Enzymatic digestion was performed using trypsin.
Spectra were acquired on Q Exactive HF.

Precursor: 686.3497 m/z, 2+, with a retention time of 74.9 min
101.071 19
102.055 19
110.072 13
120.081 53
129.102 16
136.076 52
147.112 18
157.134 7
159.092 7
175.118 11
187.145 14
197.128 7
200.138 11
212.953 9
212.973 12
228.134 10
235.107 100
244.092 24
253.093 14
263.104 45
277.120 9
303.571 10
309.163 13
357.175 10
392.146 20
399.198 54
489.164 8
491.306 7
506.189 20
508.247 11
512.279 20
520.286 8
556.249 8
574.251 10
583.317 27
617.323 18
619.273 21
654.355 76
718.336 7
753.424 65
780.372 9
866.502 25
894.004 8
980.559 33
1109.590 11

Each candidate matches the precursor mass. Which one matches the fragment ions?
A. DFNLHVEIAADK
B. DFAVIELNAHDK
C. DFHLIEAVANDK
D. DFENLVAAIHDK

Option D, DFENLVAAIHDK. b and y ions matched: 3 for A, 4 for B, 5 for C and 14 for D.

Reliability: very strong, 99%
Marked peaks: a2 (235.107), y6 (654.355), y7 (753.424), y3 (399.198), imm F (120.081), b2 (263.104), y9 (980.559), y5 (583.317), y8 (866.502), internal EN (244.092), b5 (619.273), b3 (392.146), b4 (506.189), y4 (512.279), imm E (102.055), y1 (147.112), y1-H2O (129.102), internal HD (253.093), imm H (110.072), internal NL-CO (200.138), y10 (1109.590), internal NL (228.134), internal ENL (357.175), b4-NH3 (489.164), b6 (718.336)